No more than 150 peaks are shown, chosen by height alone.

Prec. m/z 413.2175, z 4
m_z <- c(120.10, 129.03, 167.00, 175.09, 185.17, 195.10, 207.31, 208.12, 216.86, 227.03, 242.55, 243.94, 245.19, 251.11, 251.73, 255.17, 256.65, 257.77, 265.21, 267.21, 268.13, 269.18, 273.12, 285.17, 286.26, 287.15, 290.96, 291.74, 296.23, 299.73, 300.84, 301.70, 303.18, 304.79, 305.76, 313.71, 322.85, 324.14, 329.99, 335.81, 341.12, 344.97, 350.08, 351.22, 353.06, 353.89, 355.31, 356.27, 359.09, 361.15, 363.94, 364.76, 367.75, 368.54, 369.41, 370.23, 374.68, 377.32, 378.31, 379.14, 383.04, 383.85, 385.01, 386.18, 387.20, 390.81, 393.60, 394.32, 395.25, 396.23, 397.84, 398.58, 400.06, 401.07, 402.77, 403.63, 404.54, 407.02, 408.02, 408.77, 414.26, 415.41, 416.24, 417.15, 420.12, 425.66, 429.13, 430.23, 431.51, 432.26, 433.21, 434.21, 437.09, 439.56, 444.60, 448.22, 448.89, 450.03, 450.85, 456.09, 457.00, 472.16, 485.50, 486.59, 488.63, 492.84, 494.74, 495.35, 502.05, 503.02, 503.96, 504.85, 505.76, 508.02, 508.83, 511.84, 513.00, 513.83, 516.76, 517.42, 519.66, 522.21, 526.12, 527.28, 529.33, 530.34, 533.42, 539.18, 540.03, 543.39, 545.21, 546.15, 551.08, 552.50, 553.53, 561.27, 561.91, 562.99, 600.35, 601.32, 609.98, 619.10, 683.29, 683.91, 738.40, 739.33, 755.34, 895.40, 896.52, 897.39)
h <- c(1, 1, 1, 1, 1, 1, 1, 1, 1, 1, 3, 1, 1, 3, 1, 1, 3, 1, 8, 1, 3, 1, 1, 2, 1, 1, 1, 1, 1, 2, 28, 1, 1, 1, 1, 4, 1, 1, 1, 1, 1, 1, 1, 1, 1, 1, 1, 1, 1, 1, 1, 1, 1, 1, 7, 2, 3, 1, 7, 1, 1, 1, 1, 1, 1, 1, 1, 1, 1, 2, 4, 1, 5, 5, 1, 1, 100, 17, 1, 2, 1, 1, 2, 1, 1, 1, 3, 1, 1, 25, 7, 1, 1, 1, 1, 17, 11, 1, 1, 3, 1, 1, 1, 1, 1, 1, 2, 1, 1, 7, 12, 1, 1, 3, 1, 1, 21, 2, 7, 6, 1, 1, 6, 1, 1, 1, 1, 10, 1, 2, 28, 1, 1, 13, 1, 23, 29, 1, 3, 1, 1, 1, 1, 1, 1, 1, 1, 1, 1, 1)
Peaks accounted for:
600.35 → y5
300.84 → y5 2+
397.84 → y7 2+ +GH
513.00 → y9 2+ +ET
561.27 → y10 2+ +P
374.68 → y10 3+
407.02 → y11 3+ +P
456.09 → y12 3+ +F
432.26 → b3 +QRF
265.21 → b4 2+ +P
313.71 → b5 2+ +P
378.31 → b6 2+ +E
503.96 → y9-H2O 2+
552.50 → y10-H2O 2+
268.13 → b2-NH3
516.76 → b9-H2O 2+
404.54 → a3
448.22 → y8 2+ or b8-H2O 2+
408.77 → parent-H2O 4+
433.21 → b3 iso1
601.32 → y5 iso1
Best hit: QRFPPETGHPSLQR
Probability correct: 99%
Close rivals: nothing close
Modified residues: none; Chemical formula: C72H112N24O21; Theoretical neutral mass: 1648.8434 Da; Precursor mass error: -1.5 ppm; Intensity explained: 61%; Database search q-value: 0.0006; Protein match: Isthmin-1 (Ism1, A2ATD1); Protein's organism: Mus musculus; Residues whose order the peaks leave open: Q1-R2, G8-H9, P10-R14

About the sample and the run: Sample origin: Mus musculus. Proteins were digested with trypsin. Fragmentation technique: CID. Fragment masses are of low resolution, good to about 0.5 m/z.